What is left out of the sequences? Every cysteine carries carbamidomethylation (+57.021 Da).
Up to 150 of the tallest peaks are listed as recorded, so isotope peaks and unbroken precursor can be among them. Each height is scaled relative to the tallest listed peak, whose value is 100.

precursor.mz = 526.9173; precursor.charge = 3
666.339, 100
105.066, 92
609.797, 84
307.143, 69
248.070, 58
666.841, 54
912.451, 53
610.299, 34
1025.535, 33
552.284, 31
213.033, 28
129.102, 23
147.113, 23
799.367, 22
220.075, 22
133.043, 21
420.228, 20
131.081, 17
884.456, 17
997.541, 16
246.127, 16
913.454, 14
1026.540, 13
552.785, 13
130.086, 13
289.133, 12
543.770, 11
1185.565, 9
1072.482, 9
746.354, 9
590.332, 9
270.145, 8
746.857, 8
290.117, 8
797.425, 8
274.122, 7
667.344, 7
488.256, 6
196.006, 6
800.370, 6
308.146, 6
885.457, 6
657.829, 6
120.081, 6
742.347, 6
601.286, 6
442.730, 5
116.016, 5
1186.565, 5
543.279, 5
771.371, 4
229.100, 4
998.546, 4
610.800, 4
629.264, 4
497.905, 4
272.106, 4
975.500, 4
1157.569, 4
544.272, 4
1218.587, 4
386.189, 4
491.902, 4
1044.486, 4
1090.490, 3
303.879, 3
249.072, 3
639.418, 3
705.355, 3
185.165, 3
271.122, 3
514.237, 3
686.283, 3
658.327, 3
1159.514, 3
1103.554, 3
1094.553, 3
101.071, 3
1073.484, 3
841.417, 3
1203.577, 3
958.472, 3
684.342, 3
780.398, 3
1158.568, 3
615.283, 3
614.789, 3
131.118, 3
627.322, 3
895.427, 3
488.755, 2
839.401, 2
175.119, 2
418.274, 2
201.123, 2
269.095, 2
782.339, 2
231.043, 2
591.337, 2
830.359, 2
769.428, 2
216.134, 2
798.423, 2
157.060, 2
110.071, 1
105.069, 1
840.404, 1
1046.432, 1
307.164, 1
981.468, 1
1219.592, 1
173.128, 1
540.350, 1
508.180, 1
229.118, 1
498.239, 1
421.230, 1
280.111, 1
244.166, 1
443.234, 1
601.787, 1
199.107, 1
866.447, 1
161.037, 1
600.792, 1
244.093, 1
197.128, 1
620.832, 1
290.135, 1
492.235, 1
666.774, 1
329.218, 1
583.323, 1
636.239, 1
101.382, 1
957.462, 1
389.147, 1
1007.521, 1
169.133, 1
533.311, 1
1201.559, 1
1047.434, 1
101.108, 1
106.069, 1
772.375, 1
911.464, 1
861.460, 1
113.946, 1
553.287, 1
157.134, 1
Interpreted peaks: immonium Q at 101.071, immonium K at 101.108, y1-H2O at 129.102, y1-NH3 at 130.086, immonium C(cam) at 133.043, y1 at 147.113, internal ID-CO at 201.123, a2 at 220.075, internal ID at 229.118, internal DQ at 244.093, internal CI-CO at 246.127, b2 at 248.070, b2 isotope at 249.072, internal CI at 274.122, y2-H2O at 289.133, y2-NH3 at 290.117, y2-H2O isotope at 290.135, y2 at 307.143, y2 isotope at 308.146, internal CID at 389.147, y3 at 420.228, y3 isotope at 421.230, y8^2+ at 488.256, y8^2+ isotope at 488.755, y12^3+ at 497.905, y12^3+ isotope at 498.239, internal DQNR at 514.237, y4 at 533.311, y9-H2O^2+ at 543.279, y9-NH3^2+ at 543.770, y9-NH3^2+ isotope at 544.272, y9^2+ at 552.284, y9^2+ isotope at 552.785, y9^2+ 2nd isotope at 553.287, y5 at 590.332, y5 isotope at 591.337, y10-H2O^2+ at 600.792, y10-NH3^2+ at 601.286, y10-NH3^2+ isotope at 601.787, y10^2+ at 609.797, y10^2+ isotope at 610.299, y10^2+ 2nd isotope at 610.800, y11-NH3^2+ at 657.829, y11-NH3^2+ isotope at 658.327, y11^2+ at 666.339, y11^2+ isotope at 666.841, y11^2+ 2nd isotope at 667.344, y6 at 705.355, y12^2+ at 746.354, y12^2+ isotope at 746.857, y7 at 861.460, y8-NH3 at 958.472, y8 at 975.500, b9 at 1046.432, b9 isotope at 1047.434, y9 at 1103.554, b10 at 1159.514, y10-NH3 at 1201.559, y10 at 1218.587, y10 isotope at 1219.592
Candidates, best first:
1. SCIDQNRDGIICK	0.99
Elemental formula: C62H107N21O23S2
Calculated mass: 1577.7290 Da
Mass error: +0.7 ppm
Bonds covered: 12 of 12
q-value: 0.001
Protein match: Myosin regulatory light chain 2, atrial isoform (MYL7, Q01449)
Taxon: Homo sapiens
Observed mass: 1577.730 Da
Termini: one end was not made by the enzyme

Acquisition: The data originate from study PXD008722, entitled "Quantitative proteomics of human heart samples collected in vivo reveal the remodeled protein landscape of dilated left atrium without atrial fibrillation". The sample originates from Homo sapiens. Conditions of this sample: material: right atrium biopsy; clinical group: mitral valve regurgitation; fraction: 5. Digest: trypsin. The peptide ions were fragmented by HCD; the mass spectrometer was Q Exactive.